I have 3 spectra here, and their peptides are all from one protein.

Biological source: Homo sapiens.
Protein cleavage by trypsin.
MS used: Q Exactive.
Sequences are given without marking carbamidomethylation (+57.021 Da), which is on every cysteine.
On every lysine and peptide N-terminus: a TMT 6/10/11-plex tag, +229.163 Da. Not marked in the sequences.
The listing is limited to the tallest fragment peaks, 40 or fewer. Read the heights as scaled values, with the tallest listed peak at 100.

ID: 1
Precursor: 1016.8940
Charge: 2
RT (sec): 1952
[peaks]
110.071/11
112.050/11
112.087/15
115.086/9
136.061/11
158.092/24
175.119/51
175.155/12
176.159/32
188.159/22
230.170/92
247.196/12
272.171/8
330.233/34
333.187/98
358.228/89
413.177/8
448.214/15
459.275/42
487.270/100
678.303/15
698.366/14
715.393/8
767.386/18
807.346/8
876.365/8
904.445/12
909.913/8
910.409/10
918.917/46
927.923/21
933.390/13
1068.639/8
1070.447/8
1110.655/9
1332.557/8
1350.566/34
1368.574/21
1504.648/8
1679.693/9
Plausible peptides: {"QEPGGS[+79.9663]HGS[+79.9663]ETEDTGR": 0.99}
Fragment matches: 175.119 y1 +R; 333.187 y3 +TG; 448.214 y4 +D; 678.303 y6 +TE; 807.346 y7 +E; 358.228 b1 +Q; 487.270 b2 +E; 698.366 b5 +PGG; 158.092 y1-NH3; 876.365 y8-H3PO4; 933.390 y9-H3PO4; 1070.447 y10-H3PO4; 767.386 b6-H3PO4; 904.445 b7-H3PO4; 330.233 a1; 459.275 a2; 110.071 imm. H; 112.087 imm. R-NH3; 230.170 tag ion

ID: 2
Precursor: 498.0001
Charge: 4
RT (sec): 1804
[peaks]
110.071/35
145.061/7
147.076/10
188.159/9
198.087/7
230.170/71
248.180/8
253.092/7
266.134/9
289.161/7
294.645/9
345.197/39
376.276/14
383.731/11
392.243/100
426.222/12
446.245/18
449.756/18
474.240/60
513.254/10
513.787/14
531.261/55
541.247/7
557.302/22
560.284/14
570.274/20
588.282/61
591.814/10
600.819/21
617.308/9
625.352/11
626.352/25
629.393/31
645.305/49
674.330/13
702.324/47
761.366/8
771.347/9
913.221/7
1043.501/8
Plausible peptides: {"DEGGGGSSSQDHGGRK": 0.99}
Fragment matches: 376.276 y1 +K; 392.243 y5^2+; 449.756 y6^2+ +D; 513.787 y7^2+ +Q; 557.302 y8^2+ +S; 600.819 y9^2+ +S; 345.197 b1 +D; 474.240 b2 +E; 531.261 b3 +G; 588.282 b4 +G; 645.305 b5 +G; 702.324 b6 +G; 629.393 y4-NH3; 383.731 y5-NH3^2+; 591.814 y9-H2O^2+; 513.254 b3-H2O; 570.274 b4-H2O; 771.347 b7-H2O; 446.245 a2; 560.284 a4; 617.308 a5; 674.330 a6; 145.061 int. GS; 253.092 int. DH; 110.071 imm. H; 230.170 tag ion

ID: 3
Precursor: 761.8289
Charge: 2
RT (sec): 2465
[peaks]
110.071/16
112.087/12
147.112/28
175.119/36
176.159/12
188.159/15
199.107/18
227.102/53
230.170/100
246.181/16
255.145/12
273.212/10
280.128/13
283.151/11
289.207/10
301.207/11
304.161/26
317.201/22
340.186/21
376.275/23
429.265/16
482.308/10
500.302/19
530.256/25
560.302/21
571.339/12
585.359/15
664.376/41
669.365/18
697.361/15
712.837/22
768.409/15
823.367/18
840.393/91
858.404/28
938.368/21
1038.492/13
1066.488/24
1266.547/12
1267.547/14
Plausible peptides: {"SWGHES[+79.9663]PEER": 0.99}
Fragment matches: 175.119 y1 +R; 304.161 y2 +E; 530.256 y4 +PE; 317.201 b1 +S; 560.302 b3 +WG; 697.361 b4 +H; 289.207 a1; 669.365 a4; 712.837 prec-H3PO4^2+; 110.071 imm. H; 112.087 imm. R-NH3; 230.170 tag ion

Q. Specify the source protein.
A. G patch domain-containing protein 8 (GPATCH8, Q9UKJ3).